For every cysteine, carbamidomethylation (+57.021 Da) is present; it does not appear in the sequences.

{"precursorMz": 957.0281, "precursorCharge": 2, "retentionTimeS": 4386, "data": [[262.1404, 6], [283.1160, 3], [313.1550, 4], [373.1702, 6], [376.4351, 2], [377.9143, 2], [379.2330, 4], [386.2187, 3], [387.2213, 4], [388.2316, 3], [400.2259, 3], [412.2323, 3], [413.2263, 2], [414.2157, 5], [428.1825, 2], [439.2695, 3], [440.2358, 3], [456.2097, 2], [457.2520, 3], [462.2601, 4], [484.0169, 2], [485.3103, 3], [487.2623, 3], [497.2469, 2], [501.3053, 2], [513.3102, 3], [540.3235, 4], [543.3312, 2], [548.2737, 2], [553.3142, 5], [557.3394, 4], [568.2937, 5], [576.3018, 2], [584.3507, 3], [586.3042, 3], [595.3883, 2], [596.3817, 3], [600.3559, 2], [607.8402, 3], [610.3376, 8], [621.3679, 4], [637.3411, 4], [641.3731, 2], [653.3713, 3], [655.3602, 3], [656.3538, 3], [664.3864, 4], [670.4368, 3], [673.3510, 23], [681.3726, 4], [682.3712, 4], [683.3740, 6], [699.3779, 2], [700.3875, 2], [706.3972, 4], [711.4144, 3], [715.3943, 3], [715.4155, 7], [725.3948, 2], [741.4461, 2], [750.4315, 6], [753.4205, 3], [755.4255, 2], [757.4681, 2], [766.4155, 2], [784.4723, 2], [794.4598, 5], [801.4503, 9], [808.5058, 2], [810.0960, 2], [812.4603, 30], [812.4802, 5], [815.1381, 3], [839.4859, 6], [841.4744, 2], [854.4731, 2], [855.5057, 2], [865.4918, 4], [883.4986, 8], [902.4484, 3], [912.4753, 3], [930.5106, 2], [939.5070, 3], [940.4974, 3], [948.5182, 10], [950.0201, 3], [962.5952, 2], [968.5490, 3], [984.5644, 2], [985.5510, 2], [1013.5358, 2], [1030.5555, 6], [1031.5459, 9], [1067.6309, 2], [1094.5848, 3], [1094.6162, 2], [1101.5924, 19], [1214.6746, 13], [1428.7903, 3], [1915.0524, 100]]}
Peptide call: GGWIATLLATQKPNSIDK, confident, 99%
Modified residues: none; Molecular formula: C86H141N23O26; Theoretical neutral mass: 1912.0418 Da; Precursor mass error: -0.1 ppm; Bonds covered: 12 of 17; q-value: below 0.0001; Protein's organism: Flavobacterium johnsoniae; Precursor neutral mass: 1912.042 Da; Residues the ladder does not order: G1-I4, S15-I16, D17-K18
Peaks accounted for:
- y2, 262.1404
- b3-H2O, 283.1160
- a4, 386.2187
- b4, 414.2157
- y4, 462.2601
- b6-H2O, 568.2937
- y5, 576.3018
- b6, 586.3042
- y11++, 607.8402
- y12++, 664.3864
- y6, 673.3510
- b7-H2O, 681.3726
- b7, 699.3779
- y13-NH3++, 706.3972
- y14++, 750.4315
- a8, 784.4723
- b8-H2O, 794.4598
- y7, 801.4503
- b8, 812.4603
- a9, 855.5057
- b9-H2O, 865.4918
- b9, 883.4986
- y8-NH3, 912.4753
- prec-NH3++, 948.5182
- b10, 984.5644
- y9-NH3, 1013.5358
- y9, 1030.5555
- b11-H2O, 1094.5848
- y10, 1101.5924
- y11, 1214.6746
- y13, 1428.7903

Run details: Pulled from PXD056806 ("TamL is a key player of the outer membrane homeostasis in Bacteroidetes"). Sample source (organism): Flavobacterium johnsoniae. Digestion was done with trypsin. Which instrument? timsTOF Pro.